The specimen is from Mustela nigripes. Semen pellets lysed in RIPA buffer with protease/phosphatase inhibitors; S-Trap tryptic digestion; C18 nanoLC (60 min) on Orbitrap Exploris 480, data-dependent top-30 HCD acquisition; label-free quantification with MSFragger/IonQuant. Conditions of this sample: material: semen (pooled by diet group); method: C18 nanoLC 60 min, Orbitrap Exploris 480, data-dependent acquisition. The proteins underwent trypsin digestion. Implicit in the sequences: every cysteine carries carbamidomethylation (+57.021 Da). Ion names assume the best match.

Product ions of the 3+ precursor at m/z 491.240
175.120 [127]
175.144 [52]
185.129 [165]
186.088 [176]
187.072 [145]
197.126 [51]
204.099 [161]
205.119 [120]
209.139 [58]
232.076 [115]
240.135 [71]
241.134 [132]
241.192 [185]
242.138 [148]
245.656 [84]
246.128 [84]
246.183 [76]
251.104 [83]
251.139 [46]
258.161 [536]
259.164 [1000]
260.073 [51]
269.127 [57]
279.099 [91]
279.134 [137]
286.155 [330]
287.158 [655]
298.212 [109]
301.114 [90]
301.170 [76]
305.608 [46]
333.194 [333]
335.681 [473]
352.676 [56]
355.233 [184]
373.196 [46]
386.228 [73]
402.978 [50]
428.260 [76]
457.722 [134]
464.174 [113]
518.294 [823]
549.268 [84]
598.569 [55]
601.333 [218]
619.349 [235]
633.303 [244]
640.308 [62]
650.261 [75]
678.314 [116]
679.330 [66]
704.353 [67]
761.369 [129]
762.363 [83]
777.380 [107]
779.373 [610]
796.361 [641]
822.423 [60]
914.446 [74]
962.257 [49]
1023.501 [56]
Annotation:
246.183  y2
549.268  y5
678.314  y6
777.380  y7
914.446  y8
457.722  y8++
679.330  y12++
186.088  b2
Peptide call: NACLVHVEGDMVK
Certainty: 0.90
Could also be: none
Formula: C61H102N18O20S2
Monoisotopic mass: 1470.6959 Da
Backbone bonds with an ion: 7 of 12
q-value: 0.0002
Observed mass: 1470.698 Da
Order not fixed by the main ion series: C3-V5, G9-M11, V12-K13